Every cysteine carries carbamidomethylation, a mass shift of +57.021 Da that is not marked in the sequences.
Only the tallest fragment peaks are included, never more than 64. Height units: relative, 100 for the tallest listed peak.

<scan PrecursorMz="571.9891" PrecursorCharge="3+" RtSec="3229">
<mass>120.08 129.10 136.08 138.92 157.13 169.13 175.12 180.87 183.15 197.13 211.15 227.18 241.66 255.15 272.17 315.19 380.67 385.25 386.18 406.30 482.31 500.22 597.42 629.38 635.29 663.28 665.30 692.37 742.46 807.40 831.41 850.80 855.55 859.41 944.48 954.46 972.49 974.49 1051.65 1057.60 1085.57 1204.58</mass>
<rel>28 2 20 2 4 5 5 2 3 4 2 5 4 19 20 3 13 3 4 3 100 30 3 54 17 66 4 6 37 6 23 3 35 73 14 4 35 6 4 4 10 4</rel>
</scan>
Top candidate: RNDNYPVILFPLPR
Match confidence: 99%
Modifications: none
Elemental formula: C80H124N22O20
Share of listed intensity explained: 90%
Bonds covered: 11 of 13
From protein: Protocadherin alpha-C1 (PCDHAC1, Q9H158)
Protein's organism: Homo sapiens
Identified fragments: 120.08 is imm(F); 136.08 is imm(Y); 169.13 is internal-PV-CO; 175.12 is y1; 183.15 is internal-PL-CO; 197.13 is internal-PV; 211.15 is internal-PL; 227.18 is internal-IL; 241.66 is y4(2+); 255.15 is y2-NH3; 272.17 is y2; 315.19 is y5(2+); 380.67 is b6(2+); 385.25 is y3; 386.18 is b3; 482.31 is y4; 500.22 is b4; 629.38 is y5; 635.29 is a5; 663.28 is b5; 742.46 is y6; 831.41 is a7; 855.55 is y7; 859.41 is b7; 972.49 is b8; 1051.65 is y9; 1085.57 is b9

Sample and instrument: The analysed material came from Homo sapiens. Fragmented by HCD.